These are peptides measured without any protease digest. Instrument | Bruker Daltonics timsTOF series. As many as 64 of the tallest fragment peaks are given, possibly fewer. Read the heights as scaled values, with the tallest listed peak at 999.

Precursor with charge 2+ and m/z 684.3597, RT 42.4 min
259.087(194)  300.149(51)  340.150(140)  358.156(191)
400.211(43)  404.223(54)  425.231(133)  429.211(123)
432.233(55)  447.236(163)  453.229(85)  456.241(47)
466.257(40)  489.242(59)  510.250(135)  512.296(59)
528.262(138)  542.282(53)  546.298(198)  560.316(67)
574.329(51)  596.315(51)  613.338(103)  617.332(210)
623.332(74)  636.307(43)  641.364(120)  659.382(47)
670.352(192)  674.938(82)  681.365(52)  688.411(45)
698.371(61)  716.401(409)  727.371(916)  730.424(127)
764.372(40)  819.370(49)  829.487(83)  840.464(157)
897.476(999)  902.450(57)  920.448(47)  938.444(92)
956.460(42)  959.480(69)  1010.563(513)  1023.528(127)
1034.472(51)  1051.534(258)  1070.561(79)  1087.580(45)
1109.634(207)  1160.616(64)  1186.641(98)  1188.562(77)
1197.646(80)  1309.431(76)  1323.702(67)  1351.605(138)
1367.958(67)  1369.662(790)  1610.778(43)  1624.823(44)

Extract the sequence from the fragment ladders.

Charge 2+ and m/z 684.3597 put the neutral mass of the precursor at 1366.705 Da.

Series: y; read from: C-terminus; start: water plus a proton (19.018):
y(n) 466.257: +447.239 = a stretch that the mass alone does not identify
y(n) 613.338: +147.081 = F
y(n) 670.352: +57.014 = G
y(n) 727.371: +57.019 = G
y(n) 840.464: +113.093 = L/I
y(n) 897.476: +57.012 = G
y(n) 1010.563: +113.087 = L/I
y(n) 1109.634: +99.071 = V
From the last y ion up to MH+: 258.08 = tentatively E + E

b fragments, read from the N-terminus, starting with one proton (1.007):
b2 259.087: +258.080 = tentatively E + E
b3 358.156: +99.069 = V
b5 528.262: +170.106 = tentatively A + V, or G + L/I, order unknown
b6 641.364: +113.102 = L/I
b7 698.371: +57.007 = G
b9 902.450: +204.079 = tentatively F + G, order unknown
b10 959.480: +57.030 = G
b11 1087.580: +128.100 = K
b12 1186.641: +99.061 = V
Last b ion to whole peptide (MH+, less water): 163.06 = Y

Reading, N- to C-terminus: <258.080>VLGLGGFGKVY (unresolved stretches are given as masses). L is written for L/I.

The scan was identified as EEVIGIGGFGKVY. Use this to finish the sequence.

258.080: EE, 258.085 by calculation
Its calculated mass is 1366.713 Da, and the precursor gives 1366.705.

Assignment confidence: 0.99
Peak annotations: b2 259.087; b3-H2O 340.150; b3 358.156; b4-H2O 453.229; y4 466.257; b5-H2O 510.250; b5 528.262; y5-NH3 596.315; y5 613.338; b6-H2O 623.332; b6 641.364; y6 670.352; b7 698.371; y7 727.371; y8 840.464; y9 897.476; b9 902.450; b10 959.480; y10 1010.563; b11-NH3 1070.561; b11 1087.580; y11 1109.634; b12 1186.641
Looks chimeric with: REVWYFGLHY [z=2] - y4 489.242; y5 636.307; b7 938.444; b8 1051.534